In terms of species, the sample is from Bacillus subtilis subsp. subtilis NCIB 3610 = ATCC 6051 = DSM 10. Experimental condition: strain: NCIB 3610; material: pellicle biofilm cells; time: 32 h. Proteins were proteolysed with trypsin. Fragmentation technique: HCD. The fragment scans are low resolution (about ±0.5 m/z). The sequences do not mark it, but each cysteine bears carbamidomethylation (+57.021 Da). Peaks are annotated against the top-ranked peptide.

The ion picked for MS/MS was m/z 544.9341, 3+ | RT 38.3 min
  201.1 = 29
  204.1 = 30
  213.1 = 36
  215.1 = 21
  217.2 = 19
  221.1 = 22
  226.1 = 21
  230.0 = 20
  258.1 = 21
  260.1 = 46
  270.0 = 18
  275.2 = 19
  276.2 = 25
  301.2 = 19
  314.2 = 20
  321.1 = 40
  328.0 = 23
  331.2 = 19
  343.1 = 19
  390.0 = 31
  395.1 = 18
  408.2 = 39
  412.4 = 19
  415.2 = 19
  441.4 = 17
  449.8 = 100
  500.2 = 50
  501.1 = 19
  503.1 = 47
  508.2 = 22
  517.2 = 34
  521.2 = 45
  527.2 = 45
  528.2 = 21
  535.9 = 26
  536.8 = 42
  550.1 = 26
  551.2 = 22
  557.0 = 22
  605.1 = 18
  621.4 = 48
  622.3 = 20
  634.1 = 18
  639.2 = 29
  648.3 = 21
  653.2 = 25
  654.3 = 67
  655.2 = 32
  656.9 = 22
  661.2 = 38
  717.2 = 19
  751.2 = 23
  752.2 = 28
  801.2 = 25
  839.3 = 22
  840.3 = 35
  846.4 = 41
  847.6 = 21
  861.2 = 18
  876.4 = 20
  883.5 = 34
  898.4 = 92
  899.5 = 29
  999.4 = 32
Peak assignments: 260.1 [y2 +LK], 517.2 [y4 +QE], 654.3 [y5 +H], 801.2 [y6 +F], 898.4 [y7 +P], 449.8 [y7(2+)], 999.4 [y8 +T], 500.2 [y8(2+)], 557.0 [y9(2+) +I], 656.9 [y11(2+) +SI], 321.1 [b2 +CC], 521.2 [b4 +SI], 634.1 [b5 +I], 390.0 [b3-H2O], 503.1 [b4-H2O], 408.2 [b3 or b7-H2O(2+)], 655.2 [y5 isotope], 899.5 [y7 isotope]
Putative peptide: CCSIITPFHQELK - firm, 99%
Molecular formula: C71H113N19O21S2
Calculated monoisotopic mass: 1631.7800 Da
Precursor mass error: +0.3 ppm
Intensity explained: 41%
Protein: Polyketide biosynthesis acyltransferase homolog PksD (pksD, O34877)
Species: Bacillus subtilis
Precursor neutral mass: 1631.780 Da